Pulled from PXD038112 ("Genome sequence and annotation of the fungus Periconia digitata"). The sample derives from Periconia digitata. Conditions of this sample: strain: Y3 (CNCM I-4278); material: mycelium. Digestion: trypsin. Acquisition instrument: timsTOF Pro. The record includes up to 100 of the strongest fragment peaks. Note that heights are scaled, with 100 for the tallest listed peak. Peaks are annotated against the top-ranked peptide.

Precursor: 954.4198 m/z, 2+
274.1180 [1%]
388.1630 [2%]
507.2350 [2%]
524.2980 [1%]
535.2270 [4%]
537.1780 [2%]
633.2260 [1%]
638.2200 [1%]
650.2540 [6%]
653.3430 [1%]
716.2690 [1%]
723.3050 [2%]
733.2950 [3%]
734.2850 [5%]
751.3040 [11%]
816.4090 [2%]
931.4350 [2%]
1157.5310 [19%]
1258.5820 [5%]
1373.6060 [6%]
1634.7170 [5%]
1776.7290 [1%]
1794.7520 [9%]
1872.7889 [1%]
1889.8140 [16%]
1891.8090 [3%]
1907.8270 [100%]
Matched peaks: 524.2980 = y_4, 653.3430 = y_5, 816.4090 = y_6, 931.4350 = y_7, 1157.5310 = y_9, 1258.5820 = y_10, 1373.6060 = y_11, 1634.7170 = y_13, 1794.7520 = y_14, 274.1180 = b_2, 388.1630 = b_3, 535.2270 = b_4, 650.2540 = b_5, 751.3040 = b_6, 1776.7290 = y_14-H2O, 633.2260 = b_5-NH3, 733.2950 = b_6-H2O, 734.2850 = b_6-NH3, 507.2350 = a_4, 723.3050 = a_6, 1907.8270 = parent, 537.1780 = internal EDYE
Best hit: IC[Carbamidomethyl]NFDTPEDYETYLK 0.99
Molecular formula: C85H122N18O30S | Theoretical neutral mass: 1906.8295 Da | Precursor mass error: -2.3 ppm | Explained intensity: 89% | Bonds covered: 10 of 14 | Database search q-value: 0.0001 | Protein's organism: Periconia digitata | Precursor neutral mass: 1906.825 Da | Specificity: one end was not made by the enzyme | Stretches of unproven order: P7-E8, T12-K15